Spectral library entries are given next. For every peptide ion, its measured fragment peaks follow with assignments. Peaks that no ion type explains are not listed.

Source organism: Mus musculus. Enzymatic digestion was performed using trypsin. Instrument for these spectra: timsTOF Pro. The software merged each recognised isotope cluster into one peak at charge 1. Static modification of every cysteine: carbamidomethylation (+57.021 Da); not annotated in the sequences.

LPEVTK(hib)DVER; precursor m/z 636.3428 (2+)
340.186|0.01 b3
439.254|0.01 b4
518.256|0.01 y4
540.299|0.01 b5
732.386|0.02 y5
833.436|0.04 y6
932.505|0.04 y7
1061.545|0.04 y8
1158.599|0.15 y9
1271.682|1.00 precursor
Match confidence: good

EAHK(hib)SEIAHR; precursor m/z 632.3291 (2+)
338.146|0.01 b3
496.299|0.01 y4
552.278|0.02 b4
712.374|0.06 y6
881.438|0.01 b7
926.506|0.05 y7
1063.566|0.09 y8
1134.605|0.02 y9
1263.650|1.00 precursor
Match confidence: good

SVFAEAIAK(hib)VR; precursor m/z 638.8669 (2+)
187.108|0.04 b2
274.185|0.08 y2
316.163|0.03 b3-H2O
334.176|0.08 b3
419.193|0.09 int. FAEA
470.297|0.03 int. AIAK(hib)
488.320|0.22 y3
506.258|0.06 a5
516.244|0.24 b5-H2O
534.261|0.15 b5
559.355|0.82 y4
587.281|0.03 b6-H2O
605.292|0.18 b6
672.439|0.82 y5
700.359|0.08 b7-H2O
743.477|1.00 y6
854.506|0.04 y7-H2O
855.506|0.04 y7-H2O 13C
872.520|0.81 y7
943.556|0.80 y8
1090.631|0.58 y9
1276.723|0.06 precursor
Match confidence: good

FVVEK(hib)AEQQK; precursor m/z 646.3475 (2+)
219.149|0.02 a2
247.144|0.04 b2
346.212|0.04 b3
385.220|0.01 y3-H2O
403.230|0.03 y3
475.255|0.04 b4
532.270|0.06 y4
603.308|0.16 y5
661.388|0.02 a5
689.385|0.08 b5
760.424|0.04 b6
800.418|0.01 y6-NH3
817.441|0.16 y6
889.464|0.04 b7
929.462|0.01 y7-NH3
946.483|0.23 y7
1017.524|0.03 b8
1027.547|0.02 y8-H2O
1028.528|0.02 y8-NH3
1045.551|0.49 y8
1144.620|0.03 y9
1145.588|0.03 b9
1291.687|1.00 precursor
Match confidence: good